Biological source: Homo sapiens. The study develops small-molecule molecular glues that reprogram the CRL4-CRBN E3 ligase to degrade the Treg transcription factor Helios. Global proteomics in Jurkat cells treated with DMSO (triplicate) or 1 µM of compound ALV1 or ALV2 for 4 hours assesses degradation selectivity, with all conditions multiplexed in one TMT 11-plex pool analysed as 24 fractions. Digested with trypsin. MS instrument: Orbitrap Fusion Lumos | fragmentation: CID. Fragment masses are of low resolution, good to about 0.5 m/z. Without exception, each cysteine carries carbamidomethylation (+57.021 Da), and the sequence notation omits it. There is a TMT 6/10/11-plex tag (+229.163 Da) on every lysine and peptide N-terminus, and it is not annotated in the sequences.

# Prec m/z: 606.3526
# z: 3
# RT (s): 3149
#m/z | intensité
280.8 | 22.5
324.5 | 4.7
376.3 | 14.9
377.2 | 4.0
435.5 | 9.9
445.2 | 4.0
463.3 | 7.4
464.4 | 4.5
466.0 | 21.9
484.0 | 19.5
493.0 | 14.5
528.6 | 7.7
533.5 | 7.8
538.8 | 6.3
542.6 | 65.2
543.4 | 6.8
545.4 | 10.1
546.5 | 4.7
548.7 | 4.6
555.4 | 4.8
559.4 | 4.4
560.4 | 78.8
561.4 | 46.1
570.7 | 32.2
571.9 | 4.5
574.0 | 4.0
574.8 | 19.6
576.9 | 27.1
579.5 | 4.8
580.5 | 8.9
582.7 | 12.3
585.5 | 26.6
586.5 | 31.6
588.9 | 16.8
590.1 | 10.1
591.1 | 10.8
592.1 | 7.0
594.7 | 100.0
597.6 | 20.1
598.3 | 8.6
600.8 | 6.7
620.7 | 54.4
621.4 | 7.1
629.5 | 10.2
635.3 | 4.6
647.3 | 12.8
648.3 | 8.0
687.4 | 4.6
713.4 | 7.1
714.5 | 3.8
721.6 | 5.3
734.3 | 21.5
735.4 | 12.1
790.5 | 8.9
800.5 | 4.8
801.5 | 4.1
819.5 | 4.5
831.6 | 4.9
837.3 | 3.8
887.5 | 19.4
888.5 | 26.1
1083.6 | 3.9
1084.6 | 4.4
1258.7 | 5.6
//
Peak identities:
376.3 → y1
463.3 → y2
560.4 → y3
280.8 → y3(2+)
647.3 → y4
734.3 → y5
466.0 → y7(2+)
687.4 → y12(2+)
545.4 → b3
713.4 → b5
800.5 → b6
887.5 → b7
493.0 → b8(2+)
1083.6 → b9
542.6 → b9(2+)
629.5 → b11(2+)
445.2 → y2-H2O
435.5 → b7-H2O(2+)
484.0 → b8-H2O(2+)
533.5 → b9-H2O(2+)
576.9 → b10-H2O(2+)
377.2 → y1 isotope
546.5 → b3 isotope
714.5 → b5 isotope
735.4 → y5 isotope
ID: TLTPASSPVSSPSK
How sure: 0.99
Close rivals: none close
Chemical formula: C74[13C]8H139N17[15N]2O26
Mass error: +0.7 ppm
Share of listed intensity explained: 43%
Bond coverage: 11 of 13
Protein: Fizzy-related protein homolog (FZR1, Q9UM11)
Position in protein: 30-43